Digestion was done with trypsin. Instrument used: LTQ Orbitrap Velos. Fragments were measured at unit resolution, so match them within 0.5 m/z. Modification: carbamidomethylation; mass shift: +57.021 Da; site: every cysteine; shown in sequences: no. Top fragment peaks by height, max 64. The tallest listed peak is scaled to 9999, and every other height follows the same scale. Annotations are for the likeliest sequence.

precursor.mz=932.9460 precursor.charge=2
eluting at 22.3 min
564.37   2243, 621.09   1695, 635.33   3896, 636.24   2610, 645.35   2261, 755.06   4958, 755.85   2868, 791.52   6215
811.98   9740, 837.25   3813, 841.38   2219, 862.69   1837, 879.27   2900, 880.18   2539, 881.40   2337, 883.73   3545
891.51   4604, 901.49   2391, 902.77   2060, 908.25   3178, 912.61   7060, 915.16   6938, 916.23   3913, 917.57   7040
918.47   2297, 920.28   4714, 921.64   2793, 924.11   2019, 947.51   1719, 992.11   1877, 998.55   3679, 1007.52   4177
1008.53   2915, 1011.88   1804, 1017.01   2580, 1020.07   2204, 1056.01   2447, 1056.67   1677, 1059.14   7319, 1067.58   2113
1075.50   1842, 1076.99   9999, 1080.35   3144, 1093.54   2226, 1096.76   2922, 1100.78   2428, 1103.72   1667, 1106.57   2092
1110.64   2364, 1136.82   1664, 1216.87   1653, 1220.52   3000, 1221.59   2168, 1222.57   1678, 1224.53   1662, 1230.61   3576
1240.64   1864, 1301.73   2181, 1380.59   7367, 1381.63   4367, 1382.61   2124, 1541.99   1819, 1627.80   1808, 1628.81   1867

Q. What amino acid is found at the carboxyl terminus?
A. Arginine (R)

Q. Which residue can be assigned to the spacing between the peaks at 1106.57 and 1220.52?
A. Here the gap is 113.95, a match for asparagine (N) with its residue mass of 114.04.

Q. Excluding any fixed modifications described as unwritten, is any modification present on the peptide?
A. No modification to report.

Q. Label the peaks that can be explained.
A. y12 at 1380.59 | y7 at 791.52 | y13^2 at 755.06 | y8 at 920.28 | y12 M+1 at 1381.63 | y9 at 1007.52 | y5 at 635.33 | b11 at 1230.61 | y11 at 1220.52 | y9 M+1 at 1008.53 | b5 at 645.35 | y4 at 564.37 | b7-17 at 841.38 | b12 at 1301.73 | y11 M+1 at 1221.59 | y10 at 1106.57 | prec-18^2 at 924.11

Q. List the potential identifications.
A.
1. GWLKCNVSEGVAQCTR | 0.99

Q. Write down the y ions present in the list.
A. y4, y5, y7, y8, y9, y10, y11, y12 and y13.